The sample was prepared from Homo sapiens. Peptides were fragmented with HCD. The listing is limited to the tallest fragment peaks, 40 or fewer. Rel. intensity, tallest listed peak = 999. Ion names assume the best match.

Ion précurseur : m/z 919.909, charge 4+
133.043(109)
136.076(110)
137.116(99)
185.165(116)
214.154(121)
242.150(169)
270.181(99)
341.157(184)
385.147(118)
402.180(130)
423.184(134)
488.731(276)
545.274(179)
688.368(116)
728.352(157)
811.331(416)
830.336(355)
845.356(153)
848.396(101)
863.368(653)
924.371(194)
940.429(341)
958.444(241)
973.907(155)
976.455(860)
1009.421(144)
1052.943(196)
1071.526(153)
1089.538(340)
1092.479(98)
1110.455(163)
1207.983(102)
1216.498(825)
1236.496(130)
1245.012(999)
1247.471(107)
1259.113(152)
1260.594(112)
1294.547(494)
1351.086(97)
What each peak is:
341.157  y3
728.352  y6
940.429  y8
924.371  y15 2+
973.907  y16 2+
1009.421  y17 2+
1052.943  y18 2+
1110.455  y19 2+
1216.498  y21 2+
811.331  y21 3+
1245.012  y22 2+
830.336  y22 3+
1294.547  y23 2+
1351.086  y24 2+
1092.479  y30 3+
242.150  b2
402.180  b3
863.368  b8
976.455  b9
1089.538  b10
1207.983  y21-NH3 2+
1236.496  y22-NH3 2+
845.356  b8-H2O
958.444  b9-H2O
1071.526  b10-H2O
214.154  a2
270.181  int IVG
133.043  imm. C(cam)
136.076  imm. Y
ID: QIC[Carbamidomethyl]PYGSGIIVGPDDSAVDMDEC[Carbamidomethyl]KEPDVC[Carbamidomethyl]KHGQ, probability 0.90
Modifications: carbamidomethylation on C3, carbamidomethylation on C23 and carbamidomethylation on C29
Chemical formula: C152H238N42O56S4
Theoretical neutral mass: 3675.5950 Da
Observed mass: 3675.607 Da
Residues the ladder does not order: Q1-I2, P4-G8, P13-D14, D19-E25, P26-D27, V28-K30, H31-Q33